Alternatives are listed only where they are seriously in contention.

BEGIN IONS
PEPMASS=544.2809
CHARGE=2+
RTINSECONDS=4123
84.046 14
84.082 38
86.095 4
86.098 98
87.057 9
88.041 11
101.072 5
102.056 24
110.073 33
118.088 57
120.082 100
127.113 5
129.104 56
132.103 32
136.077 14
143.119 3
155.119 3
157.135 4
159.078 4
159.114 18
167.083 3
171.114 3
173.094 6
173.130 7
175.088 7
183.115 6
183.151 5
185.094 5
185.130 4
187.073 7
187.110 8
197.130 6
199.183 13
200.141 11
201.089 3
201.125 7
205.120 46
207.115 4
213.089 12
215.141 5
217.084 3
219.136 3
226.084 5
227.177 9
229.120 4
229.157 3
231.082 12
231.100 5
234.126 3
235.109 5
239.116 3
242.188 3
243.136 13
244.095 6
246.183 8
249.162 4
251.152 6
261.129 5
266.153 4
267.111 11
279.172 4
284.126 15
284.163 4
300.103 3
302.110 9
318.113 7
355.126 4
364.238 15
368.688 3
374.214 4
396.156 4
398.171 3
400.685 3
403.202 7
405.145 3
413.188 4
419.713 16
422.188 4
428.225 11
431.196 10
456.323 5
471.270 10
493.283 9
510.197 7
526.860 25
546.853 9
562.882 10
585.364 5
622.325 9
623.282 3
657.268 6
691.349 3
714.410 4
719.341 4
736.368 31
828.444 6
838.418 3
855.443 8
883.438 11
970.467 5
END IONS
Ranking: {"LLHEENFSV": "99%"}
Modifications: none | Mass error: +11.6 ppm | Bonds covered: 7 of 8 | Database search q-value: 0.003 | From protein: Transcription factor 20 (TCF20, Q9UGU0) | Residues: 1919-1927 | Organism: Homo sapiens | Residues whose order the peaks leave open: none
What each peak is: imm F = 120.082, imm L/I = 86.098, y1 = 118.088, y2 = 205.120, imm H = 110.073, b6 = 736.368, imm E = 102.056, b3 = 364.238, imm E-H2O = 84.046, a2 = 199.183, b7 = 883.438, internal HE = 267.111, y7 2+ = 431.196, imm N = 87.057, b5 = 622.325, b2 = 227.177, b4 = 493.283, a7 = 855.443, y2-H2O = 187.110, internal HEEN = 510.197, internal LH = 251.152, internal EN = 244.095, internal FS = 235.109, internal EN-H2O = 226.084, b8 = 970.467, y7-H2O 2+ = 422.188, internal HEE = 396.156, internal FS-CO = 207.115, b6-NH3 = 719.341, b6 2+ = 368.688, internal HE-CO = 239.116

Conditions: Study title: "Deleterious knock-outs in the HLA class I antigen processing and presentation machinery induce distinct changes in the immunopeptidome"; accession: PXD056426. Derived from Homo sapiens. Conditions of this sample: strain: HAP1; material: cultured cells; extract: HLA class I immunopeptides (W6/32 immunoprecipitation). The peptides were not produced by a protease digestion step. The mass spectrometer used was Q Exactive HF, with HCD as the fragmentation method.